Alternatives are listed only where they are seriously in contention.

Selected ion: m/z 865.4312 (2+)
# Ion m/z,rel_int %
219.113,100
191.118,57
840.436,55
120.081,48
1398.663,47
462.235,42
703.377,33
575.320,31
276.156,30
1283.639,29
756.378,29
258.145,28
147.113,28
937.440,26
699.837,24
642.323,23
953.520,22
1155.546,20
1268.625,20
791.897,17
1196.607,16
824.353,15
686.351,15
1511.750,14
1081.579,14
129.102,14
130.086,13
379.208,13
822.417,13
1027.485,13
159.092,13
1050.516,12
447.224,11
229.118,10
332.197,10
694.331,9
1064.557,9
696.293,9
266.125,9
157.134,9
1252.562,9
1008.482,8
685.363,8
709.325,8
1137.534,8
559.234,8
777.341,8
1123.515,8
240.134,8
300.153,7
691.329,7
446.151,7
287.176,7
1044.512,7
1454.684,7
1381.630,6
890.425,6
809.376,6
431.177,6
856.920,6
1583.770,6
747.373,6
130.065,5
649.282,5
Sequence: FAIDSDQLHQLWEK, 99%
Formula: C79H116N20O24 | Precursor mass error: +0.4 ppm | Explained intensity: 84% | Neutral mass: 1728.848 Da
Identified fragments:
y1: 147.113
y2: 276.156
y3: 462.235
y4: 575.320
y5: 703.377
y6: 840.436
y7: 953.520
y8: 1081.579
y9: 1196.607
y10: 1283.639
y10^2: 642.323
y11: 1398.663
y11^2: 699.837
y12: 1511.750
y12^2: 756.378
y13^2: 791.897
b2: 219.113
b3: 332.197
b4: 447.224
b6: 649.282
b7: 777.341
b8: 890.425
b9: 1027.485
b10: 1155.546
b11: 1268.625
y1-H2O: 129.102
y1-NH3: 130.086
y2-H2O: 258.145
y5-H2O: 685.363
y5-NH3: 686.351
y8-NH3: 1064.557
y11-NH3: 1381.630
y11-NH3^2: 691.329
y12-H2O^2: 747.373
b10-H2O: 1137.534
a2: 191.118
prec-NH3^2: 856.920
ID internal: 229.118
HQ internal: 266.125
AID internal: 300.153
QLH internal: 379.208
IDSD internal: 431.177
DSDQ internal: 446.151
imm. F: 120.081
imm. W: 159.092

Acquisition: Experimental condition: run type: standard. Fragmentation method: HCD. The peptides are synthetic standards.